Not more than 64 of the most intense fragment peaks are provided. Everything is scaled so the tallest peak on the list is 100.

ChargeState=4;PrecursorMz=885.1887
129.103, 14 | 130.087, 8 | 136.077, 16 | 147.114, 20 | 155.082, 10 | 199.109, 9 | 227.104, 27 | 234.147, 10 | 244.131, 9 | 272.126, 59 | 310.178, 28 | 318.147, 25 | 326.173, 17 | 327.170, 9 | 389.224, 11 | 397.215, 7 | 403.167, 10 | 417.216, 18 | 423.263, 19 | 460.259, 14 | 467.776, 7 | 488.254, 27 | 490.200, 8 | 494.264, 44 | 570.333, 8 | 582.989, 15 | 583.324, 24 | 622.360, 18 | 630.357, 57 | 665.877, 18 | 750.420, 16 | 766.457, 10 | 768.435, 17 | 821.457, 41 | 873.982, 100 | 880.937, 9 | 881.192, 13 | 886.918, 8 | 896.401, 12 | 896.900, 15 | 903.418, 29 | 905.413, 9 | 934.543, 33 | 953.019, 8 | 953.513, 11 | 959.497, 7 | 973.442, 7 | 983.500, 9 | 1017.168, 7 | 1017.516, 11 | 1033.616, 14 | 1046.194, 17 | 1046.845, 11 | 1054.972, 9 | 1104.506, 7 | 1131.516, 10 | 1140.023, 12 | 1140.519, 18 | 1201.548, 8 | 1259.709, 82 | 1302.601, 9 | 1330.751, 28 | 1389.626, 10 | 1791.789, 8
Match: GLSKMEDPGSVLSTAC[Carbamidomethyl]GTPGYVAPEVLAQKPYSK
Reliability: good, 90%
Mods: carbamidomethylation on C16 | Elemental formula: C155H249N39O51S2 | Monoisotopic mass: 3536.7531 Da | Precursor mass error: -7.7 ppm | Share of listed intensity explained: 66% | Bond coverage: 13 of 33 | From protein: Calcium/calmodulin-dependent protein kinase type 1 (CAMK1, Q14012) | Protein positions: 164-197 | Neutral mass: 3536.726 Da | Order not shown by the fragments: G1-C16, G17-T18, P19-V22, P24-E25
Annotation: 129.10 -> y1-H2O, 130.09 -> y1-NH3, 136.08 -> imm. Y, 147.11 -> y1, 155.08 -> int(PG), 199.11 -> y3²⁺, 227.10 -> int(PE), 234.15 -> y2, 244.13 -> int(GSV), 318.15 -> int(PGY), 326.17 -> int(PEV), 389.22 -> int(KPY), 397.22 -> y3, 417.22 -> int(PGYV), 460.26 -> int(LSKM), 467.78 -> y8²⁺, 488.25 -> int(PGYVA), 494.26 -> y4, 582.99 -> y16³⁺, 583.32 -> y16³⁺+i, 622.36 -> y5, 630.36 -> y11²⁺, 665.88 -> y12²⁺, 750.42 -> y6, 821.46 -> y7, 873.98 -> y16²⁺, 880.94 -> precursor-NH3⁴⁺, 881.19 -> precursor-NH3⁴⁺+i, 934.54 -> y8, 953.02 -> y18²⁺, 953.51 -> y18²⁺+i, 1033.62 -> y9, 1259.71 -> y11, 1330.75 -> y12

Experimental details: This one is from Homo sapiens. Fragmentation was carried out by HCD.